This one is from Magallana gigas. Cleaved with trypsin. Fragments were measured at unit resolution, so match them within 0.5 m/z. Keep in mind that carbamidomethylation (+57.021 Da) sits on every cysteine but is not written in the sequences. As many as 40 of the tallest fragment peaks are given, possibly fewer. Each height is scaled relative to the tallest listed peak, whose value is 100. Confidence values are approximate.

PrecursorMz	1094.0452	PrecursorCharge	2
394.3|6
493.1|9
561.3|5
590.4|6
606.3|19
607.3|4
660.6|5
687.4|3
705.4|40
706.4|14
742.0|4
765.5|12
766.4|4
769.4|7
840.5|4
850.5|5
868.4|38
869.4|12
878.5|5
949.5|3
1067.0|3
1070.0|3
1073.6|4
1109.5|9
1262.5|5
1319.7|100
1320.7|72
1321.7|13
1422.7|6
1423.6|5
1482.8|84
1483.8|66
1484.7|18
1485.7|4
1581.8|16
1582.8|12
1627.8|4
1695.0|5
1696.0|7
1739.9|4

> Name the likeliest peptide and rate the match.
1. DYDVLVYPICALGFLDWK (secure)

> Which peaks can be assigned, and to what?
394.3 b3+, 493.1 b4+, 561.3 y4+, 606.3 b5+, 607.3 b5+ iso1, 660.6 y11++, 687.4 b6-H2O+, 705.4 b6+, 706.4 b6+ iso1, 742.0 y12++, 765.5 y6+, 766.4 y6+ iso1, 840.5 a7+, 850.5 b7-H2O+, 868.4 b7+, 869.4 b7+ iso1, 878.5 y7+, 949.5 y8+, 1109.5 y9+, 1319.7 y11+, 1320.7 y11+ iso1, 1422.7 b12+, 1423.6 b12+ iso1, 1482.8 y12+, 1483.8 y12+ iso1, 1581.8 y13+, 1582.8 y13+ iso1, 1695.0 y14+, 1739.9 b15+

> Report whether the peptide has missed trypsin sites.
The peptide contains none.